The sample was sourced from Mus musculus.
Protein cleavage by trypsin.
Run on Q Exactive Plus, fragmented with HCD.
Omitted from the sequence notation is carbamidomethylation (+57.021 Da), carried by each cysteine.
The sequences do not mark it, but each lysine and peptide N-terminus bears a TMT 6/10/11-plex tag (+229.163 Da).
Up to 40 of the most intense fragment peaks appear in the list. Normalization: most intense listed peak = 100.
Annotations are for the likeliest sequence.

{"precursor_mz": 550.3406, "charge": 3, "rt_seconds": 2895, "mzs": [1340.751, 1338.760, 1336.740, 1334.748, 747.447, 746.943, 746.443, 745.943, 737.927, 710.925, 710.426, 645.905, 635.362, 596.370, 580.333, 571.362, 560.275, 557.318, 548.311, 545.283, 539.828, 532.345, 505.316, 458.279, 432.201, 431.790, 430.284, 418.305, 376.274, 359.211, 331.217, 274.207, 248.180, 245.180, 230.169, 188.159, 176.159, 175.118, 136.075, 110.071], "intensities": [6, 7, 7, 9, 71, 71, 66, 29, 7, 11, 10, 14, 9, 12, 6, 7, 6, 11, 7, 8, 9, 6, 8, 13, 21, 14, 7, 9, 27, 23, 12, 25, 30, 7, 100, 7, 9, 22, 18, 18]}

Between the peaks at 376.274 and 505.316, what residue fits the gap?
The gap amounts to 129.042; the matching residue is glutamate (E) at residue mass 129.043.

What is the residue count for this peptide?
Peptide length = 8 residues.

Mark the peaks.
376.27	y1+ +K
505.32	y2+ +E
431.79	y3++ +K
539.83	y5++ +SE
596.37	y6++ +L
645.91	y7++ +V
359.21	b1+ +E
458.28	b2+ +V
571.36	b3+ +L
331.22	a1+
430.28	a2+
230.17	tag ion

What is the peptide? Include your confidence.
EVLSEKEK
P(correct): 0.99

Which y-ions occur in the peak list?
y1, y2, y3, y5, y6 and y7.

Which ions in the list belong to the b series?
b1, b2 and b3.